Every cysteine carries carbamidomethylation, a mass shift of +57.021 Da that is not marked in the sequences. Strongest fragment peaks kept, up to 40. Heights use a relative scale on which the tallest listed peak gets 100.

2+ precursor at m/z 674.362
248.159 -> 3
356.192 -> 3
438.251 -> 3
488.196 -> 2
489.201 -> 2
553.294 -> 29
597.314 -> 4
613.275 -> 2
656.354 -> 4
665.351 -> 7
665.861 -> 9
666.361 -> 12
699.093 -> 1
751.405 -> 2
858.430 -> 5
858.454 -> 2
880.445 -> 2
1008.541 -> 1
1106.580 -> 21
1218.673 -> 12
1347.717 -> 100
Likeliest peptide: ELPKEEQFVTK - 0.99
Modified residues: none; Theoretical neutral mass: 1346.7082 Da; Matched intensity: 80%; Bonds covered: 6 of 10; From protein: Thiol:disulfide interchange protein DsbD (SAMN05444388_106123, A0A1M5Q176); Residues: 620-630; Taxon: Flavobacterium johnsoniae
Assigned peaks:
248.159 -> 3 y2
356.192 -> 3 ?
438.251 -> 3 ?
488.196 -> 2 ?
489.201 -> 2 ?
553.294 -> 29 y9(2+)
597.314 -> 4 b5
613.275 -> 2 ?
656.354 -> 4 ?
665.351 -> 7 prec-H2O(2+)
665.861 -> 9 prec-NH3(2+)
666.361 -> 12 prec-NH3(2+) iso1
699.093 -> 1 ?
751.405 -> 2 y6
858.430 -> 5 ?
858.454 -> 2 ?
880.445 -> 2 y7
1008.541 -> 1 y8
1106.580 -> 21 ?
1218.673 -> 12 y10
1347.717 -> 100 prec

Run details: Organism of origin: Flavobacterium johnsoniae. Recorded for this sample: medium: CYE medium. The proteins had been digested by trypsin. The peptides were measured on timsTOF Pro.